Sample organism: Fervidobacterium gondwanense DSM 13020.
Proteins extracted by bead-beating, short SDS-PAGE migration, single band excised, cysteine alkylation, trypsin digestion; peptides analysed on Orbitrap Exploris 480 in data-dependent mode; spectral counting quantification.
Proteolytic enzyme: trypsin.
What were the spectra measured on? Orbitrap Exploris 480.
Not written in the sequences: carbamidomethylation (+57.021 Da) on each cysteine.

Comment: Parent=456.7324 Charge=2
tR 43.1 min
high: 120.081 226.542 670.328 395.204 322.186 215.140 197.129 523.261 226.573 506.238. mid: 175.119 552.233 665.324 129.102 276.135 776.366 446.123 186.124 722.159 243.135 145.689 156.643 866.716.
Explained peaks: 175.119 = y1, 395.204 = y3, 523.261 = y4, 670.328 = y5, 243.135 = b2, 506.238 = y4-NH3, 215.140 = a2, 276.135 = internal FQ, 120.081 = immonium F
Proposed sequence: ELFQGYR - high, 98%
Modified residues: none
Theoretical neutral mass: 911.4501 Da
Matched intensity: 53%
Cleavages seen: 4 of 6
Source protein: D-ornithine 4,5-aminomutase E subunit (SAMN02745226_00309, A0A1M7RXY4)
Protein's organism: Fervidobacterium gondwanense